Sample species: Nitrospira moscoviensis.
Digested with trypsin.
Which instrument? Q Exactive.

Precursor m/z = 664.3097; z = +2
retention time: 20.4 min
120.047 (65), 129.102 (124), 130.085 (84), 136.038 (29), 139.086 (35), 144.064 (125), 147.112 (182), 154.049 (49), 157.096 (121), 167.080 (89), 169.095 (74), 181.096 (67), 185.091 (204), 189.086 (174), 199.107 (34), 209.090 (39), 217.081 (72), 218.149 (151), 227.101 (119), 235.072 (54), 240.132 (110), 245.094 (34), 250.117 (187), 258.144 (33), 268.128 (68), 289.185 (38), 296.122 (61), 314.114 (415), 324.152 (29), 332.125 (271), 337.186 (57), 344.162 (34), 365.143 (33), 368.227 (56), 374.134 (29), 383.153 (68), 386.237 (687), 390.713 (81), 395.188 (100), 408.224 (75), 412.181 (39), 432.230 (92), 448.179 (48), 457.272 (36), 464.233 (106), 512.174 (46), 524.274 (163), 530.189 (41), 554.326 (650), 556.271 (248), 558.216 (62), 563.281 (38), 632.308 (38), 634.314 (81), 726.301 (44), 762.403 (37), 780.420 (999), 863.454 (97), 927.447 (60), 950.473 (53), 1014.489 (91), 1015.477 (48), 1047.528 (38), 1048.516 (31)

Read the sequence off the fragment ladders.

The uncharged mass of the precursor at m/z 664.3097 (2+) is 1326.605 Da.

y ladder, starting at 19.018 for water plus a proton, read from the C-terminus:
y1 147.112: +128.094 = K
y2 218.149: +71.037 = A
y3 289.185: +71.036 = A
y4 386.237: +97.052 = P
y5 457.272: +71.035 = A
y6 554.326: +97.054 = P
y8 780.420: +226.094 = a gap consistent with E + P
y9 927.447: +147.027 = M(+15.99)
y10 1014.489: +87.042 = S
Gap from the last y ion to MH+: 313.12 = a gap that this step does not resolve

That gives (313.12 Da)SM[+15.9949](226.094 Da)PAPAAK; these steps do not settle the rest.

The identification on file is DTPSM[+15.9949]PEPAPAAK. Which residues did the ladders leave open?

DTP accounts for the 313.12 gap (calc. 313.127).
PE accounts for the 226.094 gap (calc. 226.095).
The whole peptide comes to 1326.613 Da, against 1326.605 measured.

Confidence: almost certain, 99%
Explained peaks: 129.102: y1-H2O, 130.085: y1-NH3, 147.112: y1, 157.096: int PS-CO, 167.080: int PS-H2O, 169.095: int PA, 181.096: int TP-H2O, 185.091: int PS, 189.086: a2, 199.107: int TP, 209.090: int PE-H2O, 217.081: b2, 218.149: y2, 227.101: int PE, 235.072: int SM[+15.9949], 240.132: int APA, 245.094: int M[+15.9949]P, 289.185: y3, 296.122: b3-H2O, 314.114: int PSM[+15.9949]-H2O, 324.152: int PEP, 332.125: int PSM[+15.9949], 337.186: int PAPA, 368.227: y4-H2O, 374.134: int M[+15.9949]PE, 383.153: b4-H2O, 386.237: y4, 390.713: y8 2+, 395.188: int PEPA, 408.224: int PAPAA, 432.230: y9-CH4SO 2+, 457.272: y5, 464.233: y9 2+, 524.274: y11-CH4SO 2+, 530.189: b5-H2O, 554.326: y6, 556.271: y11 2+, 558.216: int PSM[+15.9949]PE, 563.281: int PEPAPA, 632.308: parent-CH4SO 2+, 762.403: y8-H2O, 780.420: y8, 863.454: y9-CH4SO, 927.447: y9, 1014.489: y10